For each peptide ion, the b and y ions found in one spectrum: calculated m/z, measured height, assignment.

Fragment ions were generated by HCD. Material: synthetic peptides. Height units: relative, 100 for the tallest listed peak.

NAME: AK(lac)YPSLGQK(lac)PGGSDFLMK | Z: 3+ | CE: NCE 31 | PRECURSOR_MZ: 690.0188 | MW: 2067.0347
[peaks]
147.113/30 y1 | 272.160/70 b2 | 278.153/8 y2
391.237/2 y3 | 435.224/32 b3 | 476.234/54 y9²⁺
532.277/6 b4 | 576.292/12 y10²⁺ | 619.309/41 b5
640.321/4 y11²⁺ | 653.333/4 y5 | 668.832/5 y12²⁺
708.362/1 b13²⁺ | 732.393/10 b6 | 740.365/1 y6
789.414/1 b7 | 797.386/4 y7 | 817.416/4 y15²⁺
854.408/30 y8 | 917.473/2 b8 | 951.460/100 y9
961.472/1 b17²⁺ | 1151.577/5 y10 | 1449.741/1 y13
//

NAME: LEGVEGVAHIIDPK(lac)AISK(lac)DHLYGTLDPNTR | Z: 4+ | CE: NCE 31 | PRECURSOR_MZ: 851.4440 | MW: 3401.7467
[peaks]
175.119/12 y1 | 243.134/59 b2 | 244.135/5 y4²⁺
276.167/2 y2 | 300.155/32 b3 | 399.224/7 b4
446.730/3 b9²⁺ | 487.262/100 y4 | 503.272/2 b10²⁺
528.266/1 b5 | 585.288/2 b6 | 601.307/1 y15³⁺
602.289/6 y5 | 617.327/5 b12²⁺ | 643.828/4 y11²⁺
701.341/1 y12²⁺ | 706.376/6 b19³⁺ | 715.373/4 y6
724.043/18 y18³⁺ | 755.393/1 b8 | 762.385/3 y19³⁺
816.421/3 y7 | 844.916/5 y14²⁺ | 873.442/16 y8
883.461/2 y22³⁺ | 892.452/7 b9 | 901.458/14 y15²⁺
907.140/2 y23³⁺ | 934.495/1 b25³⁺ | 936.976/10 y16²⁺
959.170/6 y25³⁺ | 1002.184/4 y26³⁺ | 1005.536/5 b10
1036.506/15 y9 | 1037.034/5 y17²⁺ | 1043.203/1 b28³⁺
1054.214/17 y28³⁺ | 1085.561/23 y18²⁺ | 1118.620/5 b11
1127.589/3 b20²⁺ | 1143.074/10 y19²⁺ | 1149.590/5 y10
1184.131/2 b21²⁺ | 1199.616/13 y20²⁺ | 1233.647/6 b12
1256.158/3 y21²⁺ | 1286.649/7 y11 | 1324.688/1 y22²⁺
1330.700/1 b13 | 1344.698/1 b24²⁺ | 1401.676/3 y12
1458.753/1 b26²⁺ | 1601.792/1 y13 | 1688.824/1 y14
1872.945/1 y16
//

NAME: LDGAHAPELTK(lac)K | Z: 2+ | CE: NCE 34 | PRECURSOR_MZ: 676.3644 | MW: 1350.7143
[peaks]
147.113/24 y1 | 229.118/7 b2 | 286.140/22 b3
347.229/44 y2 | 357.177/5 b4 | 448.277/22 y3
494.236/28 b5 | 498.280/24 y8²⁺ | 561.361/12 y4
562.309/18 y10²⁺ | 565.273/55 b6 | 603.312/2 b11²⁺
619.822/11 y11²⁺ | 690.403/5 y5 | 787.456/100 y6
791.368/11 b8 | 858.493/49 y7 | 904.452/11 b9
995.552/15 y8 | 1005.500/13 b10 | 1123.611/3 y10
1205.616/4 b11 | 1238.638/2 y11
//

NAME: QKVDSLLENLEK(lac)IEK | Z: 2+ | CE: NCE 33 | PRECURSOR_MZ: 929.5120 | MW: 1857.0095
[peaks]
147.113/49 y1 | 257.161/22 b2 | 276.155/49 y2
356.229/68 b3 | 389.239/43 y3 | 471.256/13 b4
589.356/73 y4 | 635.338/29 b11²⁺ | 694.388/6 y11²⁺
718.398/46 y5 | 831.482/26 y6 | 865.483/7 y14²⁺
913.499/9 b8 | 945.525/57 y7 | 1074.568/100 y8
1187.652/99 y9 | 1269.668/20 b11 | 1300.736/22 y10
1387.768/42 y11 | 1502.795/61 y12 | 1601.863/54 y13
//

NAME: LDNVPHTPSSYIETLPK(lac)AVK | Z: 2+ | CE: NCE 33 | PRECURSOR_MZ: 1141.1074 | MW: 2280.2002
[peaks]
147.113/18 y1 | 229.118/18 b2 | 246.181/9 y2
317.218/21 y3 | 343.161/79 b3 | 442.230/14 b4
517.334/8 y4 | 614.387/100 y5 | 676.341/8 b6
727.471/11 y6 | 777.389/23 b7 | 828.519/8 y7
874.442/12 b8 | 957.562/8 y8 | 1211.569/14 b11
1504.826/17 y13
//

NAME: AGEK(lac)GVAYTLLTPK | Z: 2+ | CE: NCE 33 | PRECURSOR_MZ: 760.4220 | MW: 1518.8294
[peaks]
129.066/13 b2 | 147.113/15 y1 | 244.166/66 y2
258.108/16 b3 | 345.213/49 y3 | 458.225/20 b4
458.297/9 y4 | 515.246/15 b5 | 571.381/9 y5
588.319/2 b11²⁺ | 614.314/9 b6 | 631.871/6 y11²⁺
672.429/20 y6 | 685.352/5 b7 | 835.492/34 y7
848.415/2 b8 | 906.529/84 y8 | 949.463/3 b9
1005.598/24 y9 | 1062.619/100 y10 | 1262.735/14 y11
//

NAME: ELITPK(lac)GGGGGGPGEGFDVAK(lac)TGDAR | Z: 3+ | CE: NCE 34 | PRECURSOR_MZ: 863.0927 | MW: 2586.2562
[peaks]
175.119/89 y1 | 243.134/60 b2 | 246.156/100 y2
356.218/18 b3 | 418.204/25 y4 | 457.266/18 b4
519.252/67 y5 | 690.344/10 b15²⁺ | 719.368/50 y6
790.405/96 y7 | 889.474/20 y8 | 1004.501/63 y9
1151.569/21 y10 | 1208.591/35 y11
//

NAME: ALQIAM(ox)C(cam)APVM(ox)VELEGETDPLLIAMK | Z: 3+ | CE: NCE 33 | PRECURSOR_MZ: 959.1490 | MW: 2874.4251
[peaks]
147.113/100 y1 | 185.128/56 b2 | 278.153/17 y2
313.187/56 b3 | 349.190/45 y3 | 426.271/28 b4
462.274/47 y4 | 575.359/25 y5 | 785.495/97 y7
900.522/23 y8 | 1001.570/44 y9 | 1130.613/18 y10
1187.634/61 y11 | 1316.677/27 y12 | 1429.761/20 y13
//

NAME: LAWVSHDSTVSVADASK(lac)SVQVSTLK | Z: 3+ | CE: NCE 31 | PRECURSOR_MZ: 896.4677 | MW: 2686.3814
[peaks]
147.113/11 y1 | 185.128/6 b2 | 260.197/5 y2
338.205/1 y6²⁺ | 361.245/6 y3 | 371.208/7 b3
387.740/1 y7²⁺ | 405.201/2 b7²⁺ | 448.277/23 y4
470.276/2 b4 | 499.241/1 b9²⁺ | 531.314/2 y9²⁺
547.345/7 y5 | 548.775/2 b10²⁺ | 557.308/1 b5
574.830/1 y10²⁺ | 592.291/9 b11²⁺ | 610.348/2 y11²⁺
667.862/1 y12²⁺ | 675.404/10 y6 | 677.344/3 b13²⁺
694.367/3 b6 | 734.857/1 b14²⁺ | 774.472/10 y7
809.394/4 b7 | 861.504/25 y8 | 896.489/100 y17²⁺
957.466/1 b18²⁺ | 997.474/7 b9 | 1061.620/8 y9
1071.029/1 b20²⁺ | 1096.542/11 b10 | 1148.652/12 y10
1164.079/1 b22²⁺ | 1183.574/8 b11 | 1219.689/3 y11
1282.643/2 b12 | 1334.716/10 y12 | 1353.680/4 b13
1405.753/4 y13 | 1468.707/3 b14 | 1504.822/1 y14
1539.744/2 b15 | 1591.854/1 y15 | 1626.776/2 b16
//

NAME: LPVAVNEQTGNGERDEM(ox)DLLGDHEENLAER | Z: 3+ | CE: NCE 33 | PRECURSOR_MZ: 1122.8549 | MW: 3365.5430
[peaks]
175.119/37 y1 | 211.144/43 b2 | 310.213/23 b3
381.250/37 b4 | 602.326/14 y5 | 731.368/10 y6
997.470/100 y8 | 1169.518/32 y10 | 1282.602/17 y11
1395.686/23 y12 | 1444.123/17 y25²⁺ | 1529.176/9 y27²⁺
//